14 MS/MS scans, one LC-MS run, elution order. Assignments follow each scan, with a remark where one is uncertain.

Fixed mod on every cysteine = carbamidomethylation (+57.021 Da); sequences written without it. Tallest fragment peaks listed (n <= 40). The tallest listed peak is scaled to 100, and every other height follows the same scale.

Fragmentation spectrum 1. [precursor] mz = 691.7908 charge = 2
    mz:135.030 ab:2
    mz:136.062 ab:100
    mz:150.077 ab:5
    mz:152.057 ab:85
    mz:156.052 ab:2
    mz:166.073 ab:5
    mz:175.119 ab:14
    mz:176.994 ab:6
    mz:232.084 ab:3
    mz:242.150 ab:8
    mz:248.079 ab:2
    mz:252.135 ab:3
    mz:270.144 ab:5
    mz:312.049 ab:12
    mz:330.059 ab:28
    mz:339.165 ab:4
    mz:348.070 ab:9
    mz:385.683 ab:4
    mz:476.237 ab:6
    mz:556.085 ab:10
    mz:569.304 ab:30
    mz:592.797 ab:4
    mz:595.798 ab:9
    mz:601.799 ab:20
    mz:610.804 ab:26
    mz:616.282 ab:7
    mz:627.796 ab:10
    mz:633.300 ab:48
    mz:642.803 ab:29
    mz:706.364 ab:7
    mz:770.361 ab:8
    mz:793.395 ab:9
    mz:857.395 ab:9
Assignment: S[+79.9663]SLSASHPM[+15.9949]VDR [low]; alternatively SSLS[+79.9663]ASHPM[+15.9949]VDR [very low]; alternatively SS[+79.9663]LSASHPM[+15.9949]VDR [very low]
Too few site-determining ions to place the modification firmly.
Protein: Partitioning defective 3 homolog (Pard3, Q99NH2)
Fragment matches (first sequence): 175.119 is y1, 270.144 is b3-98, 385.683 is y6^2, 569.304 is y5-64, 616.282 is y5-17, 633.300 is y5, 642.803 is p-98^2, 706.364 is y6-64, 770.361 is y6, 793.395 is y7-64, 857.395 is y7

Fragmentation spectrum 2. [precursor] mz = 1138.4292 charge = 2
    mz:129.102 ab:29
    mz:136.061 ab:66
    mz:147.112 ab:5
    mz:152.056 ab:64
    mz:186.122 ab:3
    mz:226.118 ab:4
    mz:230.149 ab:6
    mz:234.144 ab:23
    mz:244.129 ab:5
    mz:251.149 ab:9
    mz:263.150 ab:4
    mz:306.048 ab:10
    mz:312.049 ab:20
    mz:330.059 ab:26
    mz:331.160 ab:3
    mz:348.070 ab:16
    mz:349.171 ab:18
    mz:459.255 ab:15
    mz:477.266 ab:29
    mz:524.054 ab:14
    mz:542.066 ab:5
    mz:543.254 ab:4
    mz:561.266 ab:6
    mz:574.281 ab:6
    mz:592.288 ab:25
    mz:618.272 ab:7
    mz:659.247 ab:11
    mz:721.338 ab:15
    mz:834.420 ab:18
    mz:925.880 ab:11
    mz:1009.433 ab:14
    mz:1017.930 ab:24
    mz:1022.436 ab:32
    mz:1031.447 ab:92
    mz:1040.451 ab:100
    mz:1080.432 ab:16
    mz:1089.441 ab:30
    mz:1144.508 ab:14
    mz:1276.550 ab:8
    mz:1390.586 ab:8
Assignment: KTS[+79.9663]FDENDS[+79.9663]EELEDKDSK [high]; alternatively KT[+79.9663]SFDENDS[+79.9663]EELEDKDSK [very low]
Too few site-determining ions to place the modification firmly.
Mods: phosphorylation on S3 and phosphorylation on S9
Chemical formula: C86H136N22O46P2
Bonds covered: 9 of 17
Protein: Eukaryotic translation initiation factor 5B (Eif5b, Q05D44)
Fragment matches (first sequence): 129.102 is y1-18, 147.112 is y1, 230.149 is b2, 234.144 is y2, 331.160 is y3-18, 349.171 is y3, 459.255 is y4-18, 477.266 is y4, 561.266 is b5-98, 574.281 is y5-18, 592.288 is y5, 659.247 is b5, 721.338 is y6, 834.420 is y7, 1089.441 is p-98^2, 1276.550 is y11-98, 1390.586 is y12-98

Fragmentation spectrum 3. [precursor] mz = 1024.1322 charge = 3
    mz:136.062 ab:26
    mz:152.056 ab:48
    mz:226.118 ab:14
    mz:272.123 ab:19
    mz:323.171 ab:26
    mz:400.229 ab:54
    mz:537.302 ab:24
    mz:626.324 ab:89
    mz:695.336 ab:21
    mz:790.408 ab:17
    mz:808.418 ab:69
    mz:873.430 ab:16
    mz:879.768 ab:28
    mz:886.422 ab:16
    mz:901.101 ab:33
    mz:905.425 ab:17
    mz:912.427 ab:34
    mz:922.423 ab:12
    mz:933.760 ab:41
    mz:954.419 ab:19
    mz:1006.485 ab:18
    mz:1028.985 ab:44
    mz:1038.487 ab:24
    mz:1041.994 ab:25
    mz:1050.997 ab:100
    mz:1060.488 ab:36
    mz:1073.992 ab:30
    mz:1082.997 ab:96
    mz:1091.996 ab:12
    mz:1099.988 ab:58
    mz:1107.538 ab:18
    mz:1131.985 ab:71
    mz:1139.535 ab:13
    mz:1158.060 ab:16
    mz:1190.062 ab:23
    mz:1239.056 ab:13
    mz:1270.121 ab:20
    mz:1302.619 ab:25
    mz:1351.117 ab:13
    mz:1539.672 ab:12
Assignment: VGDPPQTLPEEPM[+15.9949]EVQGAERTS[+79.9663]PEPQR [low]; alternatively VGDPPQTLPEEPM[+15.9949]EVQGAERT[+79.9663]SPEPQR [low]
Too few site-determining ions to place the modification firmly.
Protein: Large proline-rich protein BAG6 (Bag6, Q9Z1R2)
Fragment matches (first sequence): 226.118 is int(PQ), 272.123 is b3, 323.171 is int(PPQ), 400.229 is y3, 537.302 is int(PPQTL), 626.324 is y5, 695.336 is b7, 790.408 is b8-18, 808.418 is b8, 905.425 is y16-98^2, 922.423 is y16-64^2, 933.760 is y24^3, 954.419 is y16^2, 1082.997 is y19-98^2, 1099.988 is y19-64^2, 1131.985 is y19^2, 1139.535 is b21^2, 1190.062 is y21-98^2, 1239.056 is y21^2, 1302.619 is y23-98^2

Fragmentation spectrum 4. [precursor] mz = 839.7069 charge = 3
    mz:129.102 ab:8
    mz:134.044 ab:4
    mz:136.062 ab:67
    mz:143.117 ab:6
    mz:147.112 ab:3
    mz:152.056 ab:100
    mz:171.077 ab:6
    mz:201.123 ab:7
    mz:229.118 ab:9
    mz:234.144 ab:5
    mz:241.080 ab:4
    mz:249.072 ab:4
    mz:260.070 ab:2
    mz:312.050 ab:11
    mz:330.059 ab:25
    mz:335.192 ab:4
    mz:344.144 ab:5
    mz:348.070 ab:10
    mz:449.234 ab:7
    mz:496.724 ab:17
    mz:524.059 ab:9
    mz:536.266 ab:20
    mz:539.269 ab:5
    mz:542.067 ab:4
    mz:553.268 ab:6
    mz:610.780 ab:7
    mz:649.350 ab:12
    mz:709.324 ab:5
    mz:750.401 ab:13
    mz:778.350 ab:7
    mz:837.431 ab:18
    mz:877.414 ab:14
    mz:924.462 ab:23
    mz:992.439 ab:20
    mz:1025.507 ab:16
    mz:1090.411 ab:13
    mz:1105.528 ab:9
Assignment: GLQDHSAS[+79.9663]VDLDSSTSSTLSNTSK [high]; alternatively GLQDHS[+79.9663]ASVDLDSSTSSTLSNTSK [very low]
Too few site-determining ions to place the modification firmly.
Mods: phosphorylation on S8
Chemical formula: C97H162N29O47P
Bonds covered: 12 of 23
Protein: TBC1 domain family member 1 (Tbc1d1, Q60949)
Fragment matches (first sequence): 129.102 is y1-18, 143.117 is a2, 147.112 is y1, 201.123 is int(LS), 229.118 is int(DL), 234.144 is y2, 335.192 is y3, 344.144 is int(DLD), 449.234 is y4, 496.724 is b10-98^2, 536.266 is y5, 553.268 is b11-98^2, 610.780 is b12-98^2, 649.350 is y6, 709.324 is b7, 750.401 is y7, 778.350 is b8-98, 837.431 is y8, 877.414 is b9-98, 924.462 is y9, 992.439 is b10-98, 1025.507 is y10, 1090.411 is b10, 1105.528 is b11-98

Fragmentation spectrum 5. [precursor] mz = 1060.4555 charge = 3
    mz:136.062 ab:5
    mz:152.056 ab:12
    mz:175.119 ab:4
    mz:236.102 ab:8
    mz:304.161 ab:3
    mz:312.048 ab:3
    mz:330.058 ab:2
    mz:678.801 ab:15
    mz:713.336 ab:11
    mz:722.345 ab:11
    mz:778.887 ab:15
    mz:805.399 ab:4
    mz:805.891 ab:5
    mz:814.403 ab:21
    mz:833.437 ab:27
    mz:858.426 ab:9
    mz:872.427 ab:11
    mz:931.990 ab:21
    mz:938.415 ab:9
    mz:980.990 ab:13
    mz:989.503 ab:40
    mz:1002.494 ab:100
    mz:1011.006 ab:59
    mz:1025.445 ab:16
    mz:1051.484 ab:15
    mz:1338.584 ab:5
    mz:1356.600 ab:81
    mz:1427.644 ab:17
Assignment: S[+79.9663]S[+79.9663]PKEELHPTASSQLAPSFSSSSSSSSGPR [very low]; alternatively SS[+79.9663]PKEELHPTASS[+79.9663]QLAPSFSSSSSSSSGPR [very low]; alternatively SS[+79.9663]PKEELHPTAS[+79.9663]SQLAPSFSSSSSSSSGPR [very low]; alternatively S[+79.9663]SPKEELHPTASS[+79.9663]QLAPSFSSSSSSSSGPR [very low]
Too few site-determining ions to place the modification firmly.
Fragment matches (first sequence): 175.119 is y1, 678.801 is y14^2, 938.415 is y10, 1025.445 is y11, 1338.584 is y14-18, 1356.600 is y14, 1427.644 is y15

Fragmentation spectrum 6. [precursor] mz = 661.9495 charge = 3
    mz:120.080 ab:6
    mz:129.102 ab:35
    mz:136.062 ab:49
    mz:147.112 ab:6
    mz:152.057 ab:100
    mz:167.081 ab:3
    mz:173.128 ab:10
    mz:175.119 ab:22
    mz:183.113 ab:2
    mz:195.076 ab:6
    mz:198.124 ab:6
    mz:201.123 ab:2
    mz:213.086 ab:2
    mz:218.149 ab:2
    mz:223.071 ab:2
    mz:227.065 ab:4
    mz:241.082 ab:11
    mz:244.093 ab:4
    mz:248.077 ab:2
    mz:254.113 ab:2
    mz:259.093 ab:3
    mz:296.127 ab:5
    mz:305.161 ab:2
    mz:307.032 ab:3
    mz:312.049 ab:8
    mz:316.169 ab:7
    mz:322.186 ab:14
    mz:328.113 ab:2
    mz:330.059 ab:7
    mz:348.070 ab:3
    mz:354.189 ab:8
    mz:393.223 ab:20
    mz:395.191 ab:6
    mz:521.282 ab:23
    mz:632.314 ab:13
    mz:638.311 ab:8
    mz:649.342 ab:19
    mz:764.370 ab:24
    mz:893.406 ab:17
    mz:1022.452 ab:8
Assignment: [-17.0265]-QESLKS[+79.9663]PEEEDQQAFR [very high]
Mods: cyclisation to pyroglutamate on the N-terminus and phosphorylation on S6
Chemical formula: C80H123N22O35P
Bonds covered: 10 of 15
Protein: Nestin (Nes, Q6P5H2)
Fragment matches: 120.080 is Imm-F, 173.128 is int(SL-28), 175.119 is y1, 183.113 is int(SL-18), 201.123 is int(SL), 213.086 is a2, 223.071 is b2-18, 241.082 is b2, 244.093 is int(DQ), 259.093 is int(EE), 305.161 is y2-17, 322.186 is y2, 328.113 is b3, 393.223 is y3, 521.282 is y4, 632.314 is y5-17, 638.311 is b6-98, 649.342 is y5, 764.370 is y6, 893.406 is y7, 1022.452 is y8

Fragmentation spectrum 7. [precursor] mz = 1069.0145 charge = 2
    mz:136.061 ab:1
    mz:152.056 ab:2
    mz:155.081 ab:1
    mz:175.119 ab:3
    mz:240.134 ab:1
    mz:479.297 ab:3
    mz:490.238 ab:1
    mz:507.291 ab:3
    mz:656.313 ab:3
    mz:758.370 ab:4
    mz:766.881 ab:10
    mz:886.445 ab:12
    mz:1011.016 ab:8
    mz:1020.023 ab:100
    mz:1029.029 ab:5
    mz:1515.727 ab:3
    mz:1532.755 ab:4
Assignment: GPLPAAPPTAPERQPS[+79.9663]WER [moderate]; alternatively GPLPAAPPT[+79.9663]APERQPSWER [very low]
Too few site-determining ions to place the modification firmly.
Protein: Reticulon-4 (Rtn4, Q99P72)
Fragment matches (first sequence): 155.081 is b2, 175.119 is y1, 240.134 is int(PAA), 479.297 is a6, 490.238 is y3, 507.291 is b6, 656.313 is y5-98, 766.881 is y13-98^2, 886.445 is y16-98^2, 1020.023 is p-98^2, 1532.755 is y13-98

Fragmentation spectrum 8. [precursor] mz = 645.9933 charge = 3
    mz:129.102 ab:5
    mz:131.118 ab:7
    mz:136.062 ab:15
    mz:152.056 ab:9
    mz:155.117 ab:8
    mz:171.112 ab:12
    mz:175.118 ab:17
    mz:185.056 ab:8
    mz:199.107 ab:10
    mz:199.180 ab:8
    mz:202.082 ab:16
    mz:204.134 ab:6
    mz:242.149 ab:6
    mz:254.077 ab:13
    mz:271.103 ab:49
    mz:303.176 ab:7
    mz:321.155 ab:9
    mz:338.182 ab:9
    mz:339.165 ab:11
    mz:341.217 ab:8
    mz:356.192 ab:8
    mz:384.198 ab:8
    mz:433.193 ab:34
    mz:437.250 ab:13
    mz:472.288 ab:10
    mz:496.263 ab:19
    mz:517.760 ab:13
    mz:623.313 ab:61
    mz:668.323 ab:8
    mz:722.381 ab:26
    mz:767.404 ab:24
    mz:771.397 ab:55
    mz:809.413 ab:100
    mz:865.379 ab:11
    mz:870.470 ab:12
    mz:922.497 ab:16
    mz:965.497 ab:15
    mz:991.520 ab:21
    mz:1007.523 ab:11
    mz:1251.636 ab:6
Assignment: IQTNNNPFHVPIEEQR [high]
Mods: none
Chemical formula: C84H130N26O27
Bonds covered: 7 of 15
Protein: Transcription factor p65 (Rela, Q04207)
Fragment matches: 175.118 is y1, 242.149 is b2, 303.176 is y2, 771.397 is y6, 870.470 is y7, 1007.523 is y8, 1251.636 is y10

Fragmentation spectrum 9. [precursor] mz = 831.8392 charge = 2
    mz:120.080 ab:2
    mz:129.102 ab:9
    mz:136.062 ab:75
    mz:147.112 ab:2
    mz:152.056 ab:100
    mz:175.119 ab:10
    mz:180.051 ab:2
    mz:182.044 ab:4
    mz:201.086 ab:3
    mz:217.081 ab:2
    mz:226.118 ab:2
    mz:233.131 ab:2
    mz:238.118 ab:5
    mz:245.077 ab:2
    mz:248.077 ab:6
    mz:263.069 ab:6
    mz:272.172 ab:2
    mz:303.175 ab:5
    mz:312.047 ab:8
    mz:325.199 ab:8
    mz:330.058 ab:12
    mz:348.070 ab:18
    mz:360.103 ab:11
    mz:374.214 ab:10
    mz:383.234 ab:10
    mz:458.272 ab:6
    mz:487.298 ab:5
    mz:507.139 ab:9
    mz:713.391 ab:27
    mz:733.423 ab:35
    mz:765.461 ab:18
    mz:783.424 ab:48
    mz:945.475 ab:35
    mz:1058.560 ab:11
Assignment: DEDM[+15.9949]LYS[+79.9663]PELAQR [very high]
Mods: oxidation on M4 and phosphorylation on S7
Chemical formula: C66H104N17O29PS
Bonds covered: 8 of 12
Protein: WW domain-binding protein 11 (Wbp11, Q923D5)
Fragment matches: 175.119 is y1, 217.081 is a2, 245.077 is b2, 303.175 is y2, 360.103 is b3, 374.214 is y3, 487.298 is y4, 507.139 is b4, 713.391 is y6, 945.475 is y8-98, 1058.560 is y9-98

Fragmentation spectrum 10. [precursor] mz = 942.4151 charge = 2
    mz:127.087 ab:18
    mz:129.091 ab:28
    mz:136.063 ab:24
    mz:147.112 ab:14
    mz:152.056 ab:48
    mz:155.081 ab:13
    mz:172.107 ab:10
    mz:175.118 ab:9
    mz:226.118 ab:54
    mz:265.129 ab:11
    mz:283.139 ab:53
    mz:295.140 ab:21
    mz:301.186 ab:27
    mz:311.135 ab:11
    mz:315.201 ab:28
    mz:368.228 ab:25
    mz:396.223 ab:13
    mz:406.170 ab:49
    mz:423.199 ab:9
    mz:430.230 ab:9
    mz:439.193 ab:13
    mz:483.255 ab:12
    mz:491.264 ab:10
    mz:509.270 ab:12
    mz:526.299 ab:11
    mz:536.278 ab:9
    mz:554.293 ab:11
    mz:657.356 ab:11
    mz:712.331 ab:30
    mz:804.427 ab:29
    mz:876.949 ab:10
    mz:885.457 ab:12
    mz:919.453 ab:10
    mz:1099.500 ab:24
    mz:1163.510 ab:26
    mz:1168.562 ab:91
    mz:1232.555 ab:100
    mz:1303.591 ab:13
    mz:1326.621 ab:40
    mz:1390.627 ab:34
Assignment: GPQISAPS[+79.9663]M[+15.9949]DFNLEGPK [very high]
Mods: phosphorylation on S8 and oxidation on M9
Chemical formula: C78H123N20O30PS
Bonds covered: 11 of 16
Protein: AHNAK nucleoprotein (Ahnak, E9Q616)
Fragment matches: 127.087 is a2, 147.112 is y1, 155.081 is b2, 265.129 is b3-18, 283.139 is b3, 301.186 is y3, 368.228 is a4, 396.223 is b4, 430.230 is y4, 483.255 is b5, 526.299 is a6, 536.278 is b6-18, 554.293 is b6, 657.356 is y6, 804.427 is y7, 919.453 is y8, 1232.555 is y11-98, 1303.591 is y12-98, 1390.627 is y13-98

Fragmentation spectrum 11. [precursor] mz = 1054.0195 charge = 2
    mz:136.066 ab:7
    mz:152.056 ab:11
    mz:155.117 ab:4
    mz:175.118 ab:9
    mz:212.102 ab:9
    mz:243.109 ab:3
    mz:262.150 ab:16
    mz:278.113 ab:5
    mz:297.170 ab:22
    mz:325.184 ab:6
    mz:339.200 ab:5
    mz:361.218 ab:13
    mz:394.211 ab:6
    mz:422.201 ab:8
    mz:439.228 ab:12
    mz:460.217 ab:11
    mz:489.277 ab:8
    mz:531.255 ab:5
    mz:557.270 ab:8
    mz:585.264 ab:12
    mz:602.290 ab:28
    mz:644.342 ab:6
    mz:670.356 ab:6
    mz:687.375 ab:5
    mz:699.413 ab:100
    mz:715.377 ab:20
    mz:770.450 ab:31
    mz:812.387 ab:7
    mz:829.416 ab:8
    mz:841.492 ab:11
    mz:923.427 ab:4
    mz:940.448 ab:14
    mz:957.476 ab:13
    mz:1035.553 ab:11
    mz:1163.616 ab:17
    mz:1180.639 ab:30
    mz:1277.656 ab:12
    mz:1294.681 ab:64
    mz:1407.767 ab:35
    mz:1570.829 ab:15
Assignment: AAS[+79.9663]LNYLNQPNAAPLQVSR [very high]
Mods: phosphorylation on S3
Chemical formula: C88H144N27O31P
Bonds covered: 11 of 18
Protein: Kinesin light chain 4 (Klc4, Q9DBS5)
Fragment matches: 175.118 is y1, 212.102 is b3-98, 243.109 is int(NQ), 262.150 is y2, 278.113 is int(NY), 325.184 is b4-98, 339.200 is int(PLQ), 361.218 is y3, 439.228 is b5-98, 489.277 is y4, 602.290 is b6-98, 699.413 is y6, 715.377 is b7-98, 770.450 is y7, 829.416 is b8-98, 841.492 is y8, 957.476 is b9-98, 1035.553 is y10-17, 1163.616 is y11-17, 1180.639 is y11, 1277.656 is y12-17, 1294.681 is y12, 1407.767 is y13, 1570.829 is y14

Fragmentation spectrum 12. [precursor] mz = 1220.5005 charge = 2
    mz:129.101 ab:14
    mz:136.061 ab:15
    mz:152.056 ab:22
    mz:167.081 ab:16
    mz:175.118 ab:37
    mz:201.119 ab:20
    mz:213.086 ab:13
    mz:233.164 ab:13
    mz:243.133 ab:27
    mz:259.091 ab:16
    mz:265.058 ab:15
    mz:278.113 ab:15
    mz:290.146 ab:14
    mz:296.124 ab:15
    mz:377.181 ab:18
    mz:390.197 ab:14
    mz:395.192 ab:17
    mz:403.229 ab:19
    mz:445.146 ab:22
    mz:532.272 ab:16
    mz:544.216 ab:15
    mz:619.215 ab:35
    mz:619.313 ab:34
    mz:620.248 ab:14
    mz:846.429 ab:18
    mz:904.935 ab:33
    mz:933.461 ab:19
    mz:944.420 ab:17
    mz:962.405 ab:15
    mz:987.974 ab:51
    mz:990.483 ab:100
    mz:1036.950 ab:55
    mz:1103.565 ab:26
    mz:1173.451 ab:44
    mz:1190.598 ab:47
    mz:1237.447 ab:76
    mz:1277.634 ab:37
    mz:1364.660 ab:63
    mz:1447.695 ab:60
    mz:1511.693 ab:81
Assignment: S[+79.9663]AEPS[+79.9663]PTVM[+15.9949]SSSLGSNLSELDR [very high]
Mods: phosphorylation on S1, phosphorylation on S5 and oxidation on M9
Chemical formula: C92H156N26O45P2S
Bonds covered: 13 of 21
Protein: Paxillin (Pxn, Q8VI36)
Fragment matches: 175.118 is y1, 243.133 is int(EL), 265.058 is int(PS[+79.9663]), 290.146 is y2, 403.229 is y3, 532.272 is y4, 846.429 is y7, 904.935 is y17^2, 933.461 is y8, 987.974 is y19-98^2, 990.483 is y9, 1103.565 is y10, 1190.598 is y11, 1277.634 is y12, 1364.660 is y13, 1447.695 is y14-64, 1511.693 is y14

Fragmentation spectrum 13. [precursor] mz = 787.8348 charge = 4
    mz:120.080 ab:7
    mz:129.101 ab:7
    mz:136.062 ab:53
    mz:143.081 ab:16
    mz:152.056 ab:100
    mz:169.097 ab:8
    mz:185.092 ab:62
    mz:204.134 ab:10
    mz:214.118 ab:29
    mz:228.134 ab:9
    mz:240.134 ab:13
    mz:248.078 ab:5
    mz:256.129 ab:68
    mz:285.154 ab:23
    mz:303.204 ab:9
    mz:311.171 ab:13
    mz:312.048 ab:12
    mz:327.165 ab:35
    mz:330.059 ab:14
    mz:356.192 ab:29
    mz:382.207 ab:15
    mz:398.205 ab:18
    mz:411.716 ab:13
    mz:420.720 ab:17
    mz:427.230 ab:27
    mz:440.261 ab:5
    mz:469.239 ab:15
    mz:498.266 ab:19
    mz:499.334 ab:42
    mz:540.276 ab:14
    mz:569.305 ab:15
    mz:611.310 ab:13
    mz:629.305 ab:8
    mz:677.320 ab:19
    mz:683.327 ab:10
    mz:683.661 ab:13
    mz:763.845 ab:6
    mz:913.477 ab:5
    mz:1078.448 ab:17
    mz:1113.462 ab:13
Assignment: [+42.0106]-AAAAAAAAAAAAGDS[+79.9663]DSWDADTFSM[+15.9949]EDPVRK [low]; alternatively [+42.0106]-AAAAAAAAAAAAGDSDS[+79.9663]WDADTFSM[+15.9949]EDPVRK [low]
Too few site-determining ions to place the modification firmly.
Protein: Eukaryotic translation initiation factor 3 subunit J-B (Eif3j2, Q66JS6)
Fragment matches (first sequence): 120.080 is Imm-F, 129.101 is y1-18, 185.092 is b2, 214.118 is int(AAA), 228.134 is a3, 256.129 is b3, 285.154 is int(AAAA), 327.165 is b4, 398.205 is b5, 469.239 is b6, 499.334 is y4, 540.276 is b7, 611.310 is b8, 763.845 is y13^2, 913.477 is y8-64, 1078.448 is y19-98^2

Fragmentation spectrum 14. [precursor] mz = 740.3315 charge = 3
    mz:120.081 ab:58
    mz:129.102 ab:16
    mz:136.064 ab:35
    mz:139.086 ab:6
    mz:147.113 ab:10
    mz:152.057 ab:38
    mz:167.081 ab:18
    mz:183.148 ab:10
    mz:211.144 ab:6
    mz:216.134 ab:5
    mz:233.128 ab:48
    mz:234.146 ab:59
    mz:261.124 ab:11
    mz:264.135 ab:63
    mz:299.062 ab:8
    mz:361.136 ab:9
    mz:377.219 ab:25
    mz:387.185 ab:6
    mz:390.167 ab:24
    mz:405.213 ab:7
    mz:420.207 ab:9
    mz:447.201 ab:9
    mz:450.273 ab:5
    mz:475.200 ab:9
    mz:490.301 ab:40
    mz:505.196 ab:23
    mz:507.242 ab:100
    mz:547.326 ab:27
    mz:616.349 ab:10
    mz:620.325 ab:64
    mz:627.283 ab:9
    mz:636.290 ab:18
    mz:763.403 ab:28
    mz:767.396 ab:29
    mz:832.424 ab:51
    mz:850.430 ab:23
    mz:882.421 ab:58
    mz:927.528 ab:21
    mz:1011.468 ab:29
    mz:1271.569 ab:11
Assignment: S[+79.9663]PPLLGSESPYEDFLSADSK [very high]
Mods: phosphorylation on S1
Chemical formula: C95H144N21O38P
Bonds covered: 10 of 19
Protein: Microtubule-associated protein 1B (Map1b, P14873)
Fragment matches: 120.081 is Imm-F, 129.102 is y1-18, 147.113 is y1, 167.081 is b2-98, 183.148 is int(PL-28), 211.144 is int(PL), 216.134 is y2-18, 233.128 is int(PY-28), 234.146 is y2, 261.124 is int(PY), 264.135 is b3-98, 361.136 is int(GSES), 377.219 is b4-98, 390.167 is int(PYE), 420.207 is y4, 447.201 is a4, 475.200 is b4, 490.301 is b5-98, 505.196 is int(PYED), 507.242 is y5, 547.326 is b6-98, 620.325 is y6, 627.283 is b6-18, 636.290 is y11^2, 763.403 is b8-98, 767.396 is y7, 850.430 is b9-98, 882.421 is y8, 1011.468 is y9, 1271.569 is y11

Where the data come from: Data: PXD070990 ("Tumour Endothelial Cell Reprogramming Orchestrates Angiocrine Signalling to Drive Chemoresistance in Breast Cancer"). Biological source: Mus musculus. Recorded for this sample: strain: MMTV-PyMT tumour-derived cancer cells; material: cultured tumour epithelial cells; time: 2 days; extract: phosphopeptides (TiO2 enrichment). The protease here was trypsin. The data come from Q Exactive.